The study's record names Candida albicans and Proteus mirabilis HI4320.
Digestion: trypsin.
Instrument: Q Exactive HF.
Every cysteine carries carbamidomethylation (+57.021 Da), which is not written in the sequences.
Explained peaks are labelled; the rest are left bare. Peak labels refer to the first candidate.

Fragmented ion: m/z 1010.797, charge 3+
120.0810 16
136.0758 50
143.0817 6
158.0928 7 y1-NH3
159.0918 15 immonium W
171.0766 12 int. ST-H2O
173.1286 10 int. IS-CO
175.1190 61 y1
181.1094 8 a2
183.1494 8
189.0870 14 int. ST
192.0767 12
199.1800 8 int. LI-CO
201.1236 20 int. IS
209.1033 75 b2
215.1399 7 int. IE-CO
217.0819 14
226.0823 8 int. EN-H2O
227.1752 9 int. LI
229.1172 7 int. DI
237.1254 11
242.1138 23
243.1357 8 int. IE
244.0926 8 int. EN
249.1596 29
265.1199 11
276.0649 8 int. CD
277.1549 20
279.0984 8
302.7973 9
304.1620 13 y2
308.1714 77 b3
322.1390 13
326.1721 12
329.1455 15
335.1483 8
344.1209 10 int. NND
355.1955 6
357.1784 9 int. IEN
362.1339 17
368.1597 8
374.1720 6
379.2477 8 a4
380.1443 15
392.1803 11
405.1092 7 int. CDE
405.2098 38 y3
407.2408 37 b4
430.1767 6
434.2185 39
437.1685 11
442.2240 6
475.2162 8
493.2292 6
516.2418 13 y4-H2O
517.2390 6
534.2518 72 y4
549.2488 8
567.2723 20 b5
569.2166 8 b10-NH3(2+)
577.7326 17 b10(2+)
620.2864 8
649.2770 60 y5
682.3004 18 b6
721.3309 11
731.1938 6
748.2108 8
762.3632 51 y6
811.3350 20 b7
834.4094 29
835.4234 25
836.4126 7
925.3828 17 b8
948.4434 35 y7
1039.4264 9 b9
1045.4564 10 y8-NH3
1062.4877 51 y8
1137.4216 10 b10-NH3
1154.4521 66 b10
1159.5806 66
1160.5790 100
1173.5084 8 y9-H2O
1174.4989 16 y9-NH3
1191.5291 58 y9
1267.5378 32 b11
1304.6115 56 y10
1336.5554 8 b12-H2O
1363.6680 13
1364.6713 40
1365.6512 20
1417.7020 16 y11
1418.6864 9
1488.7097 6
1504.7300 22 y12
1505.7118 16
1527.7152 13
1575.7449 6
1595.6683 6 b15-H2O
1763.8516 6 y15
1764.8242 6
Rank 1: AHVVCDENNDISTASLIENWIDETER
Assignment confidence: near certain
Mods: only the fixed ones
Matched intensity: 60%
Bonds covered: 22 of 25
Species: Proteus mirabilis
Measured neutral mass: 3029.369 Da
Probably co-isolated: LYDTYGFPLDLTADVCR [z=2] - 277.1549 b2, 335.1483 y2, 392.1803 b3, 434.2185 y3, 493.2292 b4, 549.2488 y4, 620.2864 y5, 721.3309 y6, 834.4094 y7, 1159.5806 y10, 1363.6680 y12